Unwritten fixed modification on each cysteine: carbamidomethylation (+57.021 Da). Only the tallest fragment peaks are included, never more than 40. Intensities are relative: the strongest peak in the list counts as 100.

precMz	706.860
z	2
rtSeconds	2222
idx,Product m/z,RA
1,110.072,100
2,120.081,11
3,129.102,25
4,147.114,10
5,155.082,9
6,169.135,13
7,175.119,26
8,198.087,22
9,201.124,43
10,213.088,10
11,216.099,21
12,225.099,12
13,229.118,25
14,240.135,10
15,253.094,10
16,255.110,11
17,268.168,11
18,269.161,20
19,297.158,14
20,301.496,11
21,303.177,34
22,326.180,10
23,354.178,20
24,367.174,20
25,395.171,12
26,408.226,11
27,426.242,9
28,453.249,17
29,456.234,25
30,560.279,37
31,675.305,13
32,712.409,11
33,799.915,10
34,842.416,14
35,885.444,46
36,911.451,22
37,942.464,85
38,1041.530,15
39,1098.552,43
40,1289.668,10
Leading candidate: GGTVGVGPLDAADAGR
Posterior probability: 99%
Modifications: none
Formula: C58H97N19O22
Monoisotopic mass: 1411.7056 Da
Cleavages seen: 9 of 15
Source protein: VOC family protein (OGH68_27940, A0ABY6IG75)
Position in protein: 93-108
Protein's organism: Streptomyces peucetius
Measured neutral mass: 1411.705 Da
Fragment matches: 942.464 [y10], 885.444 [y9], 1098.552 [y12], 201.124 [internal-TV], 560.279 [y6], 303.177 [y3], 175.119 [y1], 229.118 [internal-LD], 198.087 [b3-H2O], 216.099 [b3], 354.178 [b5-H2O], 453.249 [b6-H2O], 1041.530 [y11], 297.158 [b4-H2O], 675.305 [y7], 268.168 [internal-GPL], 155.082 [internal-GP]

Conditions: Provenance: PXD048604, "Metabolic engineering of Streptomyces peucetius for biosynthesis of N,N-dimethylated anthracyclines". Sample species: Streptomyces peucetius subsp. caesius. Proteins were subjected to digestion with trypsin. Instrument: Q Exactive HF (fragmentation by HCD).